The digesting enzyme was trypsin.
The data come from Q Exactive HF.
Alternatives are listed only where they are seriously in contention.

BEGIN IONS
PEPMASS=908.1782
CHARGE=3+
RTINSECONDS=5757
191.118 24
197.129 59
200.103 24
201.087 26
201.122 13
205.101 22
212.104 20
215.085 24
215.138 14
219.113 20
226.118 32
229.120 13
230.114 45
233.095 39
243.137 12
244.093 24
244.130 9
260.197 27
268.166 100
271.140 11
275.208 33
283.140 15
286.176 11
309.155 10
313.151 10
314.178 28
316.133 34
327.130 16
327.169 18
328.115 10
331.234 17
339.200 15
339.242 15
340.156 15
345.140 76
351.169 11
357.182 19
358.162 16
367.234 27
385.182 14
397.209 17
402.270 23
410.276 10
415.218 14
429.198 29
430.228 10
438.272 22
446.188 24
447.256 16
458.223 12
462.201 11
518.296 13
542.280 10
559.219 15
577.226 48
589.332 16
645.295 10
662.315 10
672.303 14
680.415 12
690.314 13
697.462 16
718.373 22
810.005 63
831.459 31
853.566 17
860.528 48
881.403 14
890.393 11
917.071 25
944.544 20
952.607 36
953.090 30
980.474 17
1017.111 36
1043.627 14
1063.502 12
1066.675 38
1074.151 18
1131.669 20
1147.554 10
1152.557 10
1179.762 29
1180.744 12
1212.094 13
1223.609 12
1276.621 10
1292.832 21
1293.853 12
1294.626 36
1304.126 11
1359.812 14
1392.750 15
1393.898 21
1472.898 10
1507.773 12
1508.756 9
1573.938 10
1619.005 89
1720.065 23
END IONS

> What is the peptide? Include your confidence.
MTTQDIEAITPQTLINVRPVVAAIK - 0.99

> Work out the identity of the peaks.
| m/z | ion |
|---|---|
| 260.20 | y2 |
| 331.23 | y3 |
| 402.27 | y4 |
| 697.46 | y7 |
| 853.57 | y8 |
| 1066.68 | y10 |
| 1179.76 | y11 |
| 1292.83 | y12 |
| 1393.90 | y13 |
| 1619.01 | y15 |
| 810.01 | y15^2+ |
| 1720.07 | y16 |
| 860.53 | y16^2+ |
| 917.07 | y17^2+ |
| 1017.11 | y19^2+ |
| 233.10 | b2 |
| 462.20 | b4 |
| 577.23 | b5 |
| 690.31 | b6 |
| 890.39 | b8 |
| 215.09 | b2-H2O |
| 316.13 | b3-H2O |
| 559.22 | b5-H2O |
| 672.30 | b6-H2O |
| 205.10 | a2 |
| 662.32 | a6 |
| 268.17 | internal AIT-H2O |
| 286.18 | internal AIT |
| 309.16 | internal TPQ-H2O |
| 327.13 | internal TQD-H2O |
| 327.17 | internal TPQ |
| 345.14 | internal TQD |
| 358.16 | internal DIE |
| 367.23 | internal PVVA |
| 415.22 | internal EAIT |
| 429.20 | internal DIEA |
| 438.27 | internal PVVAA |
| 446.19 | internal TTQD |
| 458.22 | internal TQDI |

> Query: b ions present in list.
b2, b4, b5, b6 and b8.